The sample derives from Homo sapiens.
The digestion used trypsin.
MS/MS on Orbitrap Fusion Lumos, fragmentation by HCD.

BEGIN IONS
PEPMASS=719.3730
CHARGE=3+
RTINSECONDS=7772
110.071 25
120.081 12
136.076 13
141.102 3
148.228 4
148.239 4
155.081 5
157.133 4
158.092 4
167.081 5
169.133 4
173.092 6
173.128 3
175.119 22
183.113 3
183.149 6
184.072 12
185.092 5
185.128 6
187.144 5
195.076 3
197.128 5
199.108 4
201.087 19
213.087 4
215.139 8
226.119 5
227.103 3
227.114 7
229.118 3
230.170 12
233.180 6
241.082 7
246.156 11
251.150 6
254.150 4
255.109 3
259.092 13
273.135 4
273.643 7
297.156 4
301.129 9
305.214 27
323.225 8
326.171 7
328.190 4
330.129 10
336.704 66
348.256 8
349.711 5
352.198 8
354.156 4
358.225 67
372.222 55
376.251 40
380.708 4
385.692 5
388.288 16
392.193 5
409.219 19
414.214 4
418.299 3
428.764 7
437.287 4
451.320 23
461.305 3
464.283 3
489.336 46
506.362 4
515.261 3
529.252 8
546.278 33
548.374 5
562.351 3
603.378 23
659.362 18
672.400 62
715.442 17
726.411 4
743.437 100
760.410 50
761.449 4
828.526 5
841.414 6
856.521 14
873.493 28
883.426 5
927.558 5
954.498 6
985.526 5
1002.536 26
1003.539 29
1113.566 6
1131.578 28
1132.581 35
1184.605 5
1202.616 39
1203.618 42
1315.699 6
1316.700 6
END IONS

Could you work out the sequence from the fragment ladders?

For precursor m/z 719.3730 and charge 3+: neutral mass 2155.097 Da.

The y ladder begins at 19.018 (water plus a proton) and is read from the C-terminus:
y1 175.119: +156.101 = R
y2 246.156: +71.037 = A
y3 409.219: +163.063 = Y
y4 546.278: +137.059 = H
y5 659.362: +113.084 = L/I
y6 760.410: +101.048 = T
y7 873.493: +113.083 = L/I
y8 1002.536: +129.043 = E
y9 1131.578: +129.042 = E
y10 1202.616: +71.038 = A
y11 1315.699: +113.083 = L/I
From the final y ion to the whole peptide (MH+): 840.41 = a stretch that the mass alone does not identify

b ladder as read from the N-terminus, with a proton (1.007) as the base:
b1 376.251: +375.244 = A with the terminal +304.21
b2 489.336: +113.085 = L/I
b3 603.378: +114.042 = N
b ion 841.414: +238.036 = a stretch that the mass alone does not identify
b ion 954.498: +113.084 = L/I

The steps fix (tmtpro)-ALN(238.036 Da)LAEELTLHYAR, where a mass stands for residues that they leave open. Mass does not tell L from I, so L stands for either.

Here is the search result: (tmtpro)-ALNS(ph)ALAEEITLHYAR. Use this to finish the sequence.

238.036: S(ph)A, 238.035 by calculation
The whole peptide comes to 2155.100 Da, against 2155.097 measured.

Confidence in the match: 99%
Assigned peaks: 743.44 b5-H3PO4 | 672.40 b4-H3PO4 | 760.41 y6 | 489.34 b2 | 1203.62 y10 M+1 | 376.25 b1 | 1202.62 y10 | 1132.58 y9 M+1 | 546.28 y4 | 1003.54 y8 M+1 | 873.49 y7 | 1131.58 y9 | 305.21 tag ion | 1002.54 y8 | 110.07 H immonium | 603.38 b3 | 175.12 y1 | 201.09 int(AE) | 409.22 y3 | 659.36 y5 | 856.52 b6-H3PO4 | 259.09 int(EE) | 136.08 Y immonium | 246.16 y2 | 330.13 int(AEE) | 301.13 int(HY) | 352.20 int(TLH) | 529.25 y4-NH3 | 215.14 int(IT) | 348.26 a1 | 241.08 int(EE-H2O) | 273.64 y4^2 | 1113.57 y9-H2O | 173.09 int(AE-CO) | 1316.70 y11 M+1 | 185.13 int(AL) | 251.15 int(LH) | 954.50 b6 | 841.41 b5 | 1315.70 y11 | 927.56 b7-H3PO4 | 187.14 int(IT-CO) | 1184.61 y10-H2O | 197.13 int(IT-H2O) | 392.19 y3-NH3 | 380.71 y6^2 | 157.13 int(AL-CO) | 273.14 int(HY-CO) | 158.09 y1-NH3 | 414.21 int(LHY) | 515.26 int(TLHY)